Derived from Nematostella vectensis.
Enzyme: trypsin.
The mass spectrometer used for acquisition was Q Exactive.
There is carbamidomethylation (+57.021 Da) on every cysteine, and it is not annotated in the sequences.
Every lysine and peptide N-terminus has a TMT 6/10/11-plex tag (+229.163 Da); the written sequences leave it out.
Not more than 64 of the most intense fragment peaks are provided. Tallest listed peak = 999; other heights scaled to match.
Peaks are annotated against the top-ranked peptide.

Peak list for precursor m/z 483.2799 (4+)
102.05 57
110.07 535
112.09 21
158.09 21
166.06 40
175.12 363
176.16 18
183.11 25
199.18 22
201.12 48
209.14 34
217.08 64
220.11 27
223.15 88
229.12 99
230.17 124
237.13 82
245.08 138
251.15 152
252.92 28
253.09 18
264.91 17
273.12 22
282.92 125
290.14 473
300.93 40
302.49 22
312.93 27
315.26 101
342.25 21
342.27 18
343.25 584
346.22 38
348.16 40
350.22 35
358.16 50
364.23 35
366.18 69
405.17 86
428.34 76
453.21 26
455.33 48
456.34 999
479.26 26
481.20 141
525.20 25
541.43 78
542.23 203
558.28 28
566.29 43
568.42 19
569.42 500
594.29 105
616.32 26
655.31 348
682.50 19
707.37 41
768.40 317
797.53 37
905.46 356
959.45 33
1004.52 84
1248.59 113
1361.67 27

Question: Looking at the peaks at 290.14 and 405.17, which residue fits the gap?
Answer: The spacing of 115.03 matches aspartate (D), whose residue mass is 115.03.

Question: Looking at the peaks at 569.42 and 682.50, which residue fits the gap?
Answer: Spacing 113.08 -> leucine or isoleucine (L/I), residue mass 113.08.

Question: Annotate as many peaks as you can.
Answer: y1 at 175.12; y2 at 290.14; y3 at 405.17; y4 at 542.23; y5 at 655.31; y6 at 768.40; y7 at 905.46; y7 3+ at 302.49; y8 at 1004.52; y10 at 1248.59; y11 at 1361.67; b1 at 343.25; b2 at 456.34; b3 at 569.42; b4 at 682.50; b5 at 797.53; y1-NH3 at 158.09; y2-NH3 at 273.12; y4-NH3 at 525.20; y9-H2O 2+ at 558.28; a1 at 315.26; a2 at 428.34; a3 at 541.43; internal-ID-CO at 201.12; internal-VH-CO at 209.14; internal-DE-CO at 217.08; internal-HL-CO at 223.15; internal-ID at 229.12; internal-VH at 237.13; internal-DE at 245.08; internal-HL at 251.15; internal-HD at 253.09; internal-EVH-H2O at 348.16; internal-VHL at 350.22; internal-IDE at 358.16; internal-HLL at 364.23; internal-EVH at 366.18; internal-EVHL at 479.26; internal-DEVH at 481.20; E immonium at 102.05; H immonium at 110.07; R-NH3 immonium at 112.09; intact tag at 230.17

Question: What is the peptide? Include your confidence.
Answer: LLIIDEVHLLHDDR (prob. 99%)

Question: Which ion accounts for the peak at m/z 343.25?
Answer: m/z 343.25 represents b1, namely the first residue (L), charge 1+.

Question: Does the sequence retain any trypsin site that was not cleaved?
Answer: Missed cleavages: none.

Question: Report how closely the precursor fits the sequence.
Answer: That is an error of +1.0 ppm, since the calculated m/z is 483.2794.